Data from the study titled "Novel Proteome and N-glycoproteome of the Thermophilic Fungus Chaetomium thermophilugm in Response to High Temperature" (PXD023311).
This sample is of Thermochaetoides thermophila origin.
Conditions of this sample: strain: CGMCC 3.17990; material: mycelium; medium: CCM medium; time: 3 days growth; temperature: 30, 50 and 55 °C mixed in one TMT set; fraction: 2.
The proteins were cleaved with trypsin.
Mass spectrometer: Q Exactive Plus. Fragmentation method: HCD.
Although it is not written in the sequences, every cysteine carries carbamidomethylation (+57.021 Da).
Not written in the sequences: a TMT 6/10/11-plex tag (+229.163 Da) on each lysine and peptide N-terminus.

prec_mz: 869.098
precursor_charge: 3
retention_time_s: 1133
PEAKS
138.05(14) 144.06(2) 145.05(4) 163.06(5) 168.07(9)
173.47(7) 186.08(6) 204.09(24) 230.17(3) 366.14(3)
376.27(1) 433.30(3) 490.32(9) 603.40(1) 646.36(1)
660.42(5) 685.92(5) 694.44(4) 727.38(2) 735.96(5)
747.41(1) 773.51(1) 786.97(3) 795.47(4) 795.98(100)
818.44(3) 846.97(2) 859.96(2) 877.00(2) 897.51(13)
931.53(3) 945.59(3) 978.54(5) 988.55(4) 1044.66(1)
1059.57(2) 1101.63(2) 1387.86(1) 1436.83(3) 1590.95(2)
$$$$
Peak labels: y1 +K = 376.27; y2 +G = 433.30; y3 +G = 490.32; y4 +I = 603.40; y5 +G = 660.42; y6 +L = 773.51; y8 +TA = 945.59; y9 +V = 1044.66; ox HexNAc fragment = 138.05; ox HexNAc fragment = 144.06; ox HexNAc-2H2O = 168.07; ox HexNAc-H2O = 186.08; ox HexNAc = 204.09; ox HexHexNAc = 366.14; Y0++ = 694.44; Y1++ = 795.98; Y2++ = 897.51; Y3++ = 978.54; Y4++ = 1059.57; Y0 = 1387.86; Y1 = 1590.95; whole tag = 230.17
Rank 1: NVTALGIGGK, glycosylated (about 1216 Da of glycan, composition uncertain), taking the precursor as the M+1 isotope peak [probable, 90%]
Measured neutral mass: 2604.272 Da